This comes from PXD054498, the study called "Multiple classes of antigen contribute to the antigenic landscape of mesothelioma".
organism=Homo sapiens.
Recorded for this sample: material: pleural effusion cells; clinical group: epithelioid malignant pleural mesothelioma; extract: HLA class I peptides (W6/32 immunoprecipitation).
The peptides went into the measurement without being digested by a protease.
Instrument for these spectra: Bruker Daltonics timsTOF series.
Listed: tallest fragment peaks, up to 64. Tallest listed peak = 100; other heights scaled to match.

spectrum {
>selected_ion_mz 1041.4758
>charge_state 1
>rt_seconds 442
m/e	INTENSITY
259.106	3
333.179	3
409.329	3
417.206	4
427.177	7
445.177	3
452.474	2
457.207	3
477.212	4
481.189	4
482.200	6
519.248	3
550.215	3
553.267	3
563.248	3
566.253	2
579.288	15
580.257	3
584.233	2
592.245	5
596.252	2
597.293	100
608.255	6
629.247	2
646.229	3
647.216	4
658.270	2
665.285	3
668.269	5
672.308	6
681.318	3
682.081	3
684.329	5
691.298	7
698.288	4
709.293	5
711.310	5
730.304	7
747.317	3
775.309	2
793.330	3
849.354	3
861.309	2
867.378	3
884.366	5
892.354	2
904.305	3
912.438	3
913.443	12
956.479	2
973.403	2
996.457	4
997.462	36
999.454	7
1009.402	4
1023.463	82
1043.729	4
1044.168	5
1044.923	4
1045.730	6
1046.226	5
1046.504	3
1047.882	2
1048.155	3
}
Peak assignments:
597.293 → y5
1023.463 → parent-H2O
579.288 → y5-H2O
427.177 → b4-H2O
691.298 → b6-H2O
608.255 → b5
709.293 → b6
417.206 → y4-NH3
481.189 → internal TDYT
849.354 → b8-H2O
445.177 → b4
912.438 → y8
580.257 → y5-NH3
867.378 → b8
333.179 → y3
Plausible peptides: {"EVTDYTTGR": "99%"}
Modifications: none | Molecular formula: C43H68N12O18 | Monoisotopic mass: 1040.4775 Da | Precursor error: -8.6 ppm | Intensity explained: 54% | Bonds covered: 5 of 8 | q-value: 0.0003 | Source protein: Long-chain-fatty-acid--CoA ligase 4 (ACSL4, O60488) | Precursor neutral mass: 1040.469 Da | Order taken from the database: V2-D4, T7-G8